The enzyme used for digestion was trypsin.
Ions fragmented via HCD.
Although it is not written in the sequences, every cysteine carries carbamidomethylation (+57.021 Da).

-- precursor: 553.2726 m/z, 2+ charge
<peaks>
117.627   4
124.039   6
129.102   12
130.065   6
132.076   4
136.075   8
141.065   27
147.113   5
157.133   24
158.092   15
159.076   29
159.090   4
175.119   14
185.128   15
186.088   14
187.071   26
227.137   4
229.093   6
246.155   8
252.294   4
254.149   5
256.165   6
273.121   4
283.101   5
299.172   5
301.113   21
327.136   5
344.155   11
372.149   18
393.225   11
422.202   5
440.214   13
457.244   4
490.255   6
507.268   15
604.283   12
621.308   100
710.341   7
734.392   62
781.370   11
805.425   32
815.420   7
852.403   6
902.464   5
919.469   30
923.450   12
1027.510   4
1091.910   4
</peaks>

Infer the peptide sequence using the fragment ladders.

From precursor m/z 553.2726 and charge 2+, the neutral mass comes to 1104.531 Da.

y series (read from the C-terminus; start 19.018, water plus a proton):
y1 175.119: +156.101 = R
y2 246.155: +71.036 = A
y3 393.225: +147.070 = F
y4 507.268: +114.043 = N
y5 621.308: +114.040 = N
y6 734.392: +113.084 = L/I
y7 805.425: +71.033 = A
y8 919.469: +114.044 = N
From the last y ion to the intact peptide (MH+): 186.07 = a gap, perhaps W, or A + D, or E + G

Reading from the N-terminal end, the b series starts at a proton (1.007):
b? 187.071: +186.064 = a gap, perhaps W, or A + D, or E + G
b? 301.113: +114.042 = N
b? 372.149: +71.036 = A

These singly charged ions give only part of the sequence: [186.064]NALNNFAR. Leu and Ile weigh the same, so both are written L.

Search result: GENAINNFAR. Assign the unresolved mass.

186.064: GE, 186.064 by calculation
Its calculated mass is 1104.531 Da, and the precursor gives 1104.531.

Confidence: confident
Interpreted peaks: 157.133 = internal-AI-CO, 158.092 = y1-NH3, 159.076 = a2, 175.119 = y1, 185.128 = internal-AI, 186.088 = internal-NA, 187.071 = b2, 229.093 = internal-NN, 246.155 = y2, 273.121 = a3, 283.101 = b3-H2O, 299.172 = internal-NAI, 301.113 = b3, 344.155 = a4, 372.149 = b4, 393.225 = y3, 507.268 = y4, 604.283 = y5-NH3, 621.308 = y5, 734.392 = y6, 805.425 = y7, 919.469 = y8